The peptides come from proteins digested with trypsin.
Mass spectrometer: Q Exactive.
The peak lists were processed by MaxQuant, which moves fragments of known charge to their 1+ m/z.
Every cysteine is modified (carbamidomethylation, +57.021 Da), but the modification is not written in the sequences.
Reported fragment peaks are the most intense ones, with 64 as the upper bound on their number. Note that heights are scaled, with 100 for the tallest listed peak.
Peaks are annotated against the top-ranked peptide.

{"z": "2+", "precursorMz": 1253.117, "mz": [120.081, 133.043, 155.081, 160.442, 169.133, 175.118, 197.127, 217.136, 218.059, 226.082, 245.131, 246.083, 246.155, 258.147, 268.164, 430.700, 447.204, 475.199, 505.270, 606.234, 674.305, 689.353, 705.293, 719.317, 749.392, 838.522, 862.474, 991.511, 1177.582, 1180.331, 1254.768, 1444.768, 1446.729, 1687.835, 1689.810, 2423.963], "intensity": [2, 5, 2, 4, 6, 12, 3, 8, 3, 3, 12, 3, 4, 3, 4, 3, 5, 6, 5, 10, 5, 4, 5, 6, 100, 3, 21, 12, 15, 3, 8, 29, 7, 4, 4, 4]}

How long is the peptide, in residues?
A total of 23 residues.

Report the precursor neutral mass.
2504.219 Da, from (m/z − 1.00728) × 2.

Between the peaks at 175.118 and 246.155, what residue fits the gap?
The gap equals 71.037 and corresponds to alanine (A), which has a residue mass of 71.037.

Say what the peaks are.
y1 +R	175.118
y2 +A	246.155
y5 +GTT	505.270
y7 +PF	749.392
y8 +L	862.474
y9 +E	991.511
y15	1687.835
b2 +IM	245.131
b6	606.234
b7 +L	719.317
a2	217.136
int. PG	155.081
int. GC	218.059
int. PGL	268.164
immonium F	120.081
immonium C(cam)	133.043

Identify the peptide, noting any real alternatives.
IMGCSGLVNEPGLWELPFGTTAR
How sure: confident, 99%

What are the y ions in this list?
y1, y2, y5, y7, y8, y9 and y15.

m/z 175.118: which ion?
It is y1 at m/z 175.118: the last residue (R), charge 1+.

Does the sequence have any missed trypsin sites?
No, none.

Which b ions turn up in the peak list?
b2, b6 and b7.